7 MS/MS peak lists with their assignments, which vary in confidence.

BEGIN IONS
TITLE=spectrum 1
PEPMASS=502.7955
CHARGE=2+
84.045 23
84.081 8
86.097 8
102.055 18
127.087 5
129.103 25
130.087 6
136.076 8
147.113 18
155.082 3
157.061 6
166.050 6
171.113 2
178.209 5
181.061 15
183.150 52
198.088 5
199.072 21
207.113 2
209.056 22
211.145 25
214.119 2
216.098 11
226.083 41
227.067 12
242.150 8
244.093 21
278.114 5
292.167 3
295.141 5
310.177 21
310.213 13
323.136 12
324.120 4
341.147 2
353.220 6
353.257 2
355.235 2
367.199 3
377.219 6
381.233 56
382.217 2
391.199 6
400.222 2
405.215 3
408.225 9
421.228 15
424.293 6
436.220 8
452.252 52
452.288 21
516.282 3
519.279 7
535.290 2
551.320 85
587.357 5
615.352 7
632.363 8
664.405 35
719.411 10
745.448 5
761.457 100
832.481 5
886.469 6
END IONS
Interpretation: (+42.01)-LSPLLQYK via the M+1 peak (almost certain, 99%)
Fragment matches: 84.045 -> immonium Q-NH3, 84.081 -> immonium K-NH3, 86.097 -> immonium L/I, 129.103 -> y1-H2O, 130.087 -> y1-NH3, 136.076 -> immonium Y, 147.113 -> y1, 292.167 -> y2-H2O, 310.177 -> y2, 355.235 -> int LLQ, 381.233 -> y6^2, 405.215 -> int LQY, 452.288 -> int PLLQ, 551.320 -> y4, 615.352 -> int PLLQY, 664.405 -> y5, 761.457 -> y6

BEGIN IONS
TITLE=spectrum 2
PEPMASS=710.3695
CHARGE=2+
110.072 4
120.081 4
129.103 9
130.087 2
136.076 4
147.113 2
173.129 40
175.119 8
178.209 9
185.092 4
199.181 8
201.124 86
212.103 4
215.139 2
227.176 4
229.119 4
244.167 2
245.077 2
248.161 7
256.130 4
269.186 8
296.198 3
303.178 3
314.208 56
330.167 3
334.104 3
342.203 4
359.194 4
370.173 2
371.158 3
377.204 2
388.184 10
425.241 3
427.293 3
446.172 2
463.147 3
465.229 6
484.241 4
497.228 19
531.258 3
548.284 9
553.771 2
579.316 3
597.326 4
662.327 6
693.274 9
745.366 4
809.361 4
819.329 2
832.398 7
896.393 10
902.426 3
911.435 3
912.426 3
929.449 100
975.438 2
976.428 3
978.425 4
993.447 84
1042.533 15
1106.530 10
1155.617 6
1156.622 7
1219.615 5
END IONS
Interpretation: SILLPSM(+15.99)NPFER (almost certain, 99%)
Fragment matches: 120.081 -> immonium F, 173.129 -> a2, 175.119 -> y1, 185.092 -> int PS, 199.181 -> int IL-CO, 201.124 -> b2, 212.103 -> int NP, 227.176 -> int IL, 296.198 -> b3-H2O, 314.208 -> b3, 427.293 -> b4, 446.172 -> int PSM(+15.99)N, 465.229 -> y8-CH4SO^2, 497.228 -> y8^2, 531.258 -> y4-NH3, 548.284 -> y4, 553.771 -> y9^2, 662.327 -> y5, 745.366 -> y6-CH4SO, 809.361 -> y6, 832.398 -> y7-CH4SO, 896.393 -> y7, 929.449 -> y8-CH4SO, 975.438 -> y8-H2O, 976.428 -> y8-NH3, 993.447 -> y8, 1042.533 -> y9-CH4SO, 1106.530 -> y9, 1155.617 -> y10-CH4SO, 1156.622 -> y10-CH4SO M+1, 1219.615 -> y10

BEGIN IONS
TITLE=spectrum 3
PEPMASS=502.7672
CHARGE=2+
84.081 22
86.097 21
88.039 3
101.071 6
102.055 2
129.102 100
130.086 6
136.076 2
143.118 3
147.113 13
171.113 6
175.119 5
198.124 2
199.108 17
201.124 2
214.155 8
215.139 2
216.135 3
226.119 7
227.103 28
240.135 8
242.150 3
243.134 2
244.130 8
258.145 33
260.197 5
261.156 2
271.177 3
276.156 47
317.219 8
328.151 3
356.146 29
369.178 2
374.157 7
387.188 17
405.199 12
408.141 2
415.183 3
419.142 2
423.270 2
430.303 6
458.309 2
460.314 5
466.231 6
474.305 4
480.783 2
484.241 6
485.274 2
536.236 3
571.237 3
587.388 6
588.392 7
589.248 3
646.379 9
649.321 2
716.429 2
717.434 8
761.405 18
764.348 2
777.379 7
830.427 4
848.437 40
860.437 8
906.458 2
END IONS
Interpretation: (+42.01)-ISDLKEEK via the M+1 peak (highly likely, 90%)
Fragment matches: 84.081 -> immonium K-NH3, 86.097 -> immonium L/I, 88.039 -> immonium D, 102.055 -> immonium E, 129.102 -> y1-H2O, 130.086 -> y1-NH3, 147.113 -> y1, 215.139 -> a2, 243.134 -> b2, 258.145 -> y2-H2O, 276.156 -> y2, 387.188 -> y3-H2O, 405.199 -> y3, 646.379 -> y5, 761.405 -> y6, 830.427 -> y7-H2O, 848.437 -> y7

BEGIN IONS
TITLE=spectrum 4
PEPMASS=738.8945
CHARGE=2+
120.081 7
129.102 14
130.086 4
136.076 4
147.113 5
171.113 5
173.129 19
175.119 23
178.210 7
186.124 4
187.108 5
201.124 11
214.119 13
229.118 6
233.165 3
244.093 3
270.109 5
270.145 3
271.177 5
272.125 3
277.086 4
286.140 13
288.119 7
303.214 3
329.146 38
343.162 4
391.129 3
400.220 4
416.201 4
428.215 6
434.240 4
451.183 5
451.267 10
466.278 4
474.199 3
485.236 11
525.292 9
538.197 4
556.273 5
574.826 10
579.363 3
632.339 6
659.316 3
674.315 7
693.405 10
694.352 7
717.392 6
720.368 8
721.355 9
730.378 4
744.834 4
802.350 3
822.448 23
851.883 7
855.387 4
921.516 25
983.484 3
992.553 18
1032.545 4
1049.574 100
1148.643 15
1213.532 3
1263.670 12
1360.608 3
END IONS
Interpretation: (+42.01)-GLDVGAVENIYKR via the M+1 peak (highly likely, 90%)
Fragment matches: 136.076 -> immonium Y, 171.113 -> int AV, 175.119 -> y1, 201.124 -> int LD-CO, 229.118 -> int LD, 244.093 -> int EN, 272.125 -> int DVG, 303.214 -> y2, 343.162 -> int VEN, 466.278 -> y3, 525.292 -> y9^2, 574.826 -> y10^2, 579.363 -> y4, 632.339 -> y11^2, 693.405 -> y5, 822.448 -> y6, 921.516 -> y7, 992.553 -> y8, 1032.545 -> y9-NH3, 1049.574 -> y9, 1148.643 -> y10, 1263.670 -> y11

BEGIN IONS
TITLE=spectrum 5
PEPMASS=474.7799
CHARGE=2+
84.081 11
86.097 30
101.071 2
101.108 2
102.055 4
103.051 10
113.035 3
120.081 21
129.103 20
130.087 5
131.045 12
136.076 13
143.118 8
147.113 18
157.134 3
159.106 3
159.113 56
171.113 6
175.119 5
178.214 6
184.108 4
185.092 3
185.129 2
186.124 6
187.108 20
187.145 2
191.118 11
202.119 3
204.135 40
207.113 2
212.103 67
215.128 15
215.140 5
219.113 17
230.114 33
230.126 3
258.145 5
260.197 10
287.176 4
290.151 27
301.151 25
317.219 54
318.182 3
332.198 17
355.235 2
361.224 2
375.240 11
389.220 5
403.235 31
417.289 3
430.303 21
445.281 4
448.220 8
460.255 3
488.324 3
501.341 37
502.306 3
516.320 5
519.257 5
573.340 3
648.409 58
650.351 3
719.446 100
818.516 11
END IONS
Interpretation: (+42.01)-SVAFAIIGK via the M+1 peak (highly likely, 90%)
Fragment matches: 84.081 -> immonium K-NH3, 86.097 -> immonium L/I, 101.108 -> immonium K, 102.055 -> a1, 120.081 -> immonium F, 129.103 -> y1-H2O, 130.087 -> y1-NH3, 143.118 -> int VA-CO, 147.113 -> y1, 157.134 -> int AI-CO, 171.113 -> int VA, 185.129 -> int AI, 186.124 -> y2-H2O, 187.108 -> y2-NH3, 191.118 -> int AF-CO, 204.135 -> y2, 219.113 -> int AF, 290.151 -> int AFA, 317.219 -> y3, 318.182 -> int VAF, 332.198 -> int FAI, 355.235 -> int AIIG, 389.220 -> int VAFA, 403.235 -> int AFAI, 430.303 -> y4, 445.281 -> int FAII, 501.341 -> y5, 648.409 -> y6, 719.446 -> y7, 818.516 -> y8

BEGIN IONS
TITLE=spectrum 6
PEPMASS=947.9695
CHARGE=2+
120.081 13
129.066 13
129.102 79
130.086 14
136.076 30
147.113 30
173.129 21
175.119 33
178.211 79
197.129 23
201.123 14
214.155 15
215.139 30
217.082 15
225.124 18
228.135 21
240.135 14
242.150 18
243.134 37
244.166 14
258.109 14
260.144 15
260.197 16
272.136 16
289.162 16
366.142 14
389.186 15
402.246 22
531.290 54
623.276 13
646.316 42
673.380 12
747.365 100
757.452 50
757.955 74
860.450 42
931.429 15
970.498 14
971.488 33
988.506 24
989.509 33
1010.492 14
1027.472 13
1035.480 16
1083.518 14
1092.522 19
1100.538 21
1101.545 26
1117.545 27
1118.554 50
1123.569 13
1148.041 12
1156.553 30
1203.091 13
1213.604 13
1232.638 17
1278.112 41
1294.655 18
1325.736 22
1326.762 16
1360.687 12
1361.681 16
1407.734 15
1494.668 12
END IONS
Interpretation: no peptide assigned

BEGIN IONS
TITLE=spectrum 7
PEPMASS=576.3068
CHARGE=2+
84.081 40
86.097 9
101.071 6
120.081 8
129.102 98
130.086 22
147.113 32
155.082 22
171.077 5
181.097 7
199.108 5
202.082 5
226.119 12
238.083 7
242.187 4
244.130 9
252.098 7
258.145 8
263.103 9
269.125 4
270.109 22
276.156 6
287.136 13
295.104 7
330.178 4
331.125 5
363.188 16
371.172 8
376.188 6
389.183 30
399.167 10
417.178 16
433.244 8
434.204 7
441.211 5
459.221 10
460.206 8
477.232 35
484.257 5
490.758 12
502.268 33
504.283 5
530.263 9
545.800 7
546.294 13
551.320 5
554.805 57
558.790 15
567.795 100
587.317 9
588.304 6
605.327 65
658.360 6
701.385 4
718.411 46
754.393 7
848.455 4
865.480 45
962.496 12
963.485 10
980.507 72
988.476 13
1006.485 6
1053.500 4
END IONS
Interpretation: unknown

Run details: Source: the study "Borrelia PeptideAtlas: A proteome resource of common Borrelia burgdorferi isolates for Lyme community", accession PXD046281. Biological source: Borreliella burgdorferi. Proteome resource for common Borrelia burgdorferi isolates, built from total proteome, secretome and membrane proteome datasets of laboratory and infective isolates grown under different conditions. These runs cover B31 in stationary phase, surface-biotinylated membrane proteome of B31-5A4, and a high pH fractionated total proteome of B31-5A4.